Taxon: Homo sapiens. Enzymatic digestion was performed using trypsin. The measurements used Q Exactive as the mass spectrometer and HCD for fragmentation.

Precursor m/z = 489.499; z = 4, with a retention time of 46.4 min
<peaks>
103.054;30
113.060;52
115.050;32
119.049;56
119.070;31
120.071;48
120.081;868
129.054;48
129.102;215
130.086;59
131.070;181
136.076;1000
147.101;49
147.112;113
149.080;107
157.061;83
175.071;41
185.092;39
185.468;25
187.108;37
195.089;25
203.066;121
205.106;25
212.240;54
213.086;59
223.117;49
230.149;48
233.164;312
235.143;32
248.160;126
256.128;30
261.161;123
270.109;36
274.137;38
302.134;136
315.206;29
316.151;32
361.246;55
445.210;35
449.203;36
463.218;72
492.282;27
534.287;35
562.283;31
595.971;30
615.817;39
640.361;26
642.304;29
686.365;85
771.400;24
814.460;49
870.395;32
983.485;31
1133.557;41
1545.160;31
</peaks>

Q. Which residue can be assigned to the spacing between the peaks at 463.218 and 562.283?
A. The difference is 99.065, which corresponds to valine (V), residue mass 99.068.

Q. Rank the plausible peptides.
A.
  FLSDVYPDGFKGHMLTK, 99%

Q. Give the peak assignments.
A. imm(F) 120.081, y1-H2O 129.102, y1-NH3 130.086, imm(Y) 136.076, y1 147.112, internal-SD-CO 175.071, internal-PD-CO 185.092, internal-GH 195.089, internal-SD 203.066, internal-PD 213.086, y2-H2O 230.149, a2 233.164, y2 248.160, b2 261.161, internal-PDG 270.109, internal-SDV 302.134, internal-LSD 316.151, y3 361.246, b4-H2O 445.210, b4 463.218, y4 492.282, a5 534.287, b5 562.283, y11^2 615.817, y6 686.365, y7 814.460